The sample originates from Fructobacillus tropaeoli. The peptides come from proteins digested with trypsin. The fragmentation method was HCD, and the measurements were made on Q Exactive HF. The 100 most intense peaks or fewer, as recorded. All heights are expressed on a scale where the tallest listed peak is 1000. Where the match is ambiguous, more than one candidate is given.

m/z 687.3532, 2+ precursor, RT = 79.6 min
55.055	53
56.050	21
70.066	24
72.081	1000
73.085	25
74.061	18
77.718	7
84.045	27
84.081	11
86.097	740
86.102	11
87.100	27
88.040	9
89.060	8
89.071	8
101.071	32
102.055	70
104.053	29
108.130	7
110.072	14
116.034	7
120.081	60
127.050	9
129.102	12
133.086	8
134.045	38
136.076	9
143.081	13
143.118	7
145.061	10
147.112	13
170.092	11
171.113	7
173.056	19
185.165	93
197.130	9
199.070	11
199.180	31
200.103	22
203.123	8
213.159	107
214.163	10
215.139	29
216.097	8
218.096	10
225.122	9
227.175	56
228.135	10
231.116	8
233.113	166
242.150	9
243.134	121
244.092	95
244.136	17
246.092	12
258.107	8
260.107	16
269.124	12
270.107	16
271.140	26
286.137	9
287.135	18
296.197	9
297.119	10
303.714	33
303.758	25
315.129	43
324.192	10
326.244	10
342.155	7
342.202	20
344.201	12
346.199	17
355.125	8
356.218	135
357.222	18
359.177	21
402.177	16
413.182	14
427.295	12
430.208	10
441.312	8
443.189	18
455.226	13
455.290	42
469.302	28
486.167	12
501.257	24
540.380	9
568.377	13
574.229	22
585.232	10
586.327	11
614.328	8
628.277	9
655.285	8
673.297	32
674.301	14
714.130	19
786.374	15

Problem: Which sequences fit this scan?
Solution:
1. GDAAQMVILELVD | confident

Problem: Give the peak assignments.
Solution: 72.08 Imm-V, 86.10 Imm-L/I, 233.11 y2, 356.22 internal ILE, 243.13 internal LE, 213.16 internal VI, 244.09 b3, 185.17 internal VI-CO, 102.06 Imm-E, 227.18 internal IL, 315.13 b4, 134.05 y1, 673.30 b7, 101.07 Imm-Q, 199.18 internal IL-CO, 104.05 Imm-M, 215.14 internal LE-CO, 469.30 internal ILEL, 84.05 Imm-E-H2O, 87.10 Imm-L/I M+1, 271.14 internal AAQ, 73.09 Imm-V M+1, 200.10 internal AQ, 574.23 b6, 359.18 internal QMV, 342.20 internal ELV, 173.06 b2, 357.22 internal ILE M+1, 287.14 a4, 443.19 b5, 244.14 internal LE M+1, 346.20 y3, 402.18 internal AAQM, 260.11 internal QM, 786.37 b8, 674.30 b7 M+1, 143.08 internal AA, 344.20 internal MVI, 145.06 a2, 324.19 internal ELV-H2O, 430.21 internal AQMV, 326.24 internal VIL, 297.12 b4-H2O, 214.16 internal VI M+1, 88.04 Imm-D, 225.12 internal LE-H2O, 231.12 internal MV, 258.11 internal DAA, 655.29 b7-H2O, 203.12 internal MV-CO, 216.10 a3, 116.03 y1-H2O

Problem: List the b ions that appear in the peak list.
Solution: b2, b3, b4, b5, b6, b7 and b8.

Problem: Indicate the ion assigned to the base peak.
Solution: The ion Imm-V accounts for m/z 72.081: the immonium ion of valine.